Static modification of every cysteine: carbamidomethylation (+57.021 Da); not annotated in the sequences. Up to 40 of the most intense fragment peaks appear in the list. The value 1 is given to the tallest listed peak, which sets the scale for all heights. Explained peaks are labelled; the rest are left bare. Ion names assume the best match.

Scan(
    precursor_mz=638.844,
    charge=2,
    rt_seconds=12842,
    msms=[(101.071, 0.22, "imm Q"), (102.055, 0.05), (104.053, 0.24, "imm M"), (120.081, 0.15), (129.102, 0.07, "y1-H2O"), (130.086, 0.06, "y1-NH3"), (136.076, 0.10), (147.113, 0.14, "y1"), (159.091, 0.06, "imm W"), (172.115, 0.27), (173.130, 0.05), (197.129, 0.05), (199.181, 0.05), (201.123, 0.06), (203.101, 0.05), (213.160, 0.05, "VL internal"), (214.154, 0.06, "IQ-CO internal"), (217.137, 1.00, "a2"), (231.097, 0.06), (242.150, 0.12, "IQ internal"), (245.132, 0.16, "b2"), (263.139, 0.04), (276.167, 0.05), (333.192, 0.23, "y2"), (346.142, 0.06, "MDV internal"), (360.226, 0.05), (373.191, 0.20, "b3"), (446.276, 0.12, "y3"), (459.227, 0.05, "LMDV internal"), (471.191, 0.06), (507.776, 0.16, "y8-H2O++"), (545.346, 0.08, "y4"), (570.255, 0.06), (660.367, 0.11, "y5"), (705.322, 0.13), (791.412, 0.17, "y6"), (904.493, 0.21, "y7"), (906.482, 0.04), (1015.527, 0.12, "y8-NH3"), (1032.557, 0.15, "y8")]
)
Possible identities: {"MIQLMDVLWK": "confident"}
PTMs: none
Molecular formula: C59H97N13O14S2
Calculated monoisotopic mass: 1275.6719 Da
Share of listed intensity explained: 74%
Bond coverage: 8 of 9
From protein: Phosphatidylinositol 4,5-bisphosphate 3-kinase catalytic subunit delta isoform (PIK3CD, O00329)
Organism: Homo sapiens

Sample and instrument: The specimen is from Homo sapiens. Spectra were acquired by HCD fragmentation.